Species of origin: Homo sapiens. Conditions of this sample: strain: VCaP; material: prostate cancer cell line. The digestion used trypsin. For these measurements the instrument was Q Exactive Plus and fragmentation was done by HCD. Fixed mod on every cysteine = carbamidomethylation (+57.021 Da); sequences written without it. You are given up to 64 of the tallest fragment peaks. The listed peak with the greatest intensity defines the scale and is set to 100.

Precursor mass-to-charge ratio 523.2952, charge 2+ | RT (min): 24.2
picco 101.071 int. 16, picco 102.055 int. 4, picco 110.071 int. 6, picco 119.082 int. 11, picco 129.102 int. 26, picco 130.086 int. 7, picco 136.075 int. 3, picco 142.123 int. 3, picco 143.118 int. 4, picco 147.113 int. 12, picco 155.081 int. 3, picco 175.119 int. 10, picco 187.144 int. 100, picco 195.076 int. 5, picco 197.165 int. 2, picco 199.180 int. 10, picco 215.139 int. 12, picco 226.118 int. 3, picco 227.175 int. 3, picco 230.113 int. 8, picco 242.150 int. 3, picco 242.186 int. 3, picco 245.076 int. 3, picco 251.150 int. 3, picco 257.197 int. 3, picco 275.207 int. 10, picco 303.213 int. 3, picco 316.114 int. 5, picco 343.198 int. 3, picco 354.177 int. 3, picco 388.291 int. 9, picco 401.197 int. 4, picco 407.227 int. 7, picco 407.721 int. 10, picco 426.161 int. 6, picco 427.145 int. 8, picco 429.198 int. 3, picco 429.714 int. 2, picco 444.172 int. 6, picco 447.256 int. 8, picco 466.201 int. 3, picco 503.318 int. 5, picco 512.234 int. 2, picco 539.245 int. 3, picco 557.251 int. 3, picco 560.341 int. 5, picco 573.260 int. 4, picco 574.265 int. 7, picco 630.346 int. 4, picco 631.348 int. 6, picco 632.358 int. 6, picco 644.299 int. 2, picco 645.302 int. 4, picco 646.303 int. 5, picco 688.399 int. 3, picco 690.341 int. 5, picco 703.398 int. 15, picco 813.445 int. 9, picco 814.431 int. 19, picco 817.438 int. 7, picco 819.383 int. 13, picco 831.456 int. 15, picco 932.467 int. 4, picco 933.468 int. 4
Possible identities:
1) TIQAEDIKK (confidence 90%)
Modifications: none
Molecular formula: C45H80N12O16
Monoisotopic mass: 1044.5815 Da
Error: -5.4 ppm
Matched intensity: 62%
Bonds covered: 7 of 8
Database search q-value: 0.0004
Protein's organism: Homo sapiens
Neutral mass: 1044.576 Da
Order taken from the database: T1-I2
Marked peaks: 101.071 -> Q immonium; 102.055 -> E immonium; 129.102 -> y1-H2O; 130.086 -> y1-NH3; 147.113 -> y1; 187.144 -> a2; 215.139 -> b2; 242.150 -> int. IQ; 242.186 -> int. IK; 245.076 -> int. ED; 257.197 -> y2-H2O; 275.207 -> y2; 316.114 -> int. AED; 343.198 -> b3; 388.291 -> y3; 407.227 -> y7-H2O 2+; 407.721 -> y7-NH3 2+; 429.198 -> int. AEDI; 444.172 -> int. QAED; 503.318 -> y4; 632.358 -> y5; 703.398 -> y6; 813.445 -> y7-H2O; 814.431 -> y7-NH3; 831.456 -> y7
Probable co-eluting peptide: TQEQISNVK, 2+, precursor 523.78. Ions: 230.113 -> b2; 447.256 -> y4; 560.341 -> y5; 688.399 -> y6; 817.438 -> y7